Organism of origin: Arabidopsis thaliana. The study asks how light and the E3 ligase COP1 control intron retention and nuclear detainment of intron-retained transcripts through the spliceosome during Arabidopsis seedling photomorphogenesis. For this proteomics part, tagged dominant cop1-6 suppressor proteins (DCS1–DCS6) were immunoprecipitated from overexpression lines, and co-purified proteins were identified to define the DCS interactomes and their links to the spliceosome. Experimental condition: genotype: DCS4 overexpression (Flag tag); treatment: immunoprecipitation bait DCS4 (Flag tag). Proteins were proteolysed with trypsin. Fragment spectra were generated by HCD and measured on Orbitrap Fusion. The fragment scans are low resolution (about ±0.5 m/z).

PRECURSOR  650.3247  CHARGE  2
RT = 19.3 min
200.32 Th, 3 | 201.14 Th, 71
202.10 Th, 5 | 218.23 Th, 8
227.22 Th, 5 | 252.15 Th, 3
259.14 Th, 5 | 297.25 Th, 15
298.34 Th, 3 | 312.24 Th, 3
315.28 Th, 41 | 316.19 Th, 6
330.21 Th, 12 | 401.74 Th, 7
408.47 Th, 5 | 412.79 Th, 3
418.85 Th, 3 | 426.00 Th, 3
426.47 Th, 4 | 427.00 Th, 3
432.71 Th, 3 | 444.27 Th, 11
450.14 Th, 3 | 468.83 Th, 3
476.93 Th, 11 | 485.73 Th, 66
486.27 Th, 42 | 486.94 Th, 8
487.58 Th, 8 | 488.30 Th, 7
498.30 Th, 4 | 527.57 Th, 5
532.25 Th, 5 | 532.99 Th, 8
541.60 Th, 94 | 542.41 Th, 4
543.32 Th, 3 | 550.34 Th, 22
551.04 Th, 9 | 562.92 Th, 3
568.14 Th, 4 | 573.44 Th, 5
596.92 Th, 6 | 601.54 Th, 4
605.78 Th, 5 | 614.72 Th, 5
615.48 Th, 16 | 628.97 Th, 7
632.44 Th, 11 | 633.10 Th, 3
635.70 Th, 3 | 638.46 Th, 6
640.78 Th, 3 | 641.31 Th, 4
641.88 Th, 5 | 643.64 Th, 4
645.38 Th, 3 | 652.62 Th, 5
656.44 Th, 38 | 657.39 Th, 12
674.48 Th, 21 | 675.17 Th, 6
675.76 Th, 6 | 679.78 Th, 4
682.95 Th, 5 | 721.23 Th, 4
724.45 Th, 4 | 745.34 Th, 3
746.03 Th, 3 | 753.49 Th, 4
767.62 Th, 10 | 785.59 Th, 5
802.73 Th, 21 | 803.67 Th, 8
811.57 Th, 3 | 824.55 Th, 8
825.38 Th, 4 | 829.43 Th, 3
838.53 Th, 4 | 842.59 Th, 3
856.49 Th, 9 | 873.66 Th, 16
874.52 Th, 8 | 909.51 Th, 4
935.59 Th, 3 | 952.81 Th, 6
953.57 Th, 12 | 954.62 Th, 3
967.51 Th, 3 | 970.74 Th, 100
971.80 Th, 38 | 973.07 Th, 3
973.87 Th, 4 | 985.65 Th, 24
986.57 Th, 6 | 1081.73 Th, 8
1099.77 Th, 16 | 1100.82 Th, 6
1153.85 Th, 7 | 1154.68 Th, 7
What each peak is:
970.74 → y9
541.60 → y10-H2O++ or b10++
201.14 → b2
485.73 → y9++
315.28 → y3
971.80 → y9 M+1
985.65 → b9
550.34 → y10++
674.48 → y6
802.73 → y7
1099.77 → y10
873.66 → y8
297.25 → y3-H2O
953.57 → y9-NH3
330.21 → b3
444.27 → y4
476.93 → y9-H2O++
856.49 → b8
218.23 → y2
1081.73 → y10-H2O
803.67 → y7 M+1
874.52 → y8 M+1
986.57 → b9 M+1
1100.82 → y10 M+1
573.44 → y5
838.53 → b8-H2O
426.47 → y4-H2O
498.30 → b5
954.62 → y9-NH3 M+1
967.51 → b9-H2O
312.24 → b3-H2O
Candidate peptides: {"AEEPAKTEEPAK": 0.99}
Matched intensity: 62%
Cleavages seen: 9 of 11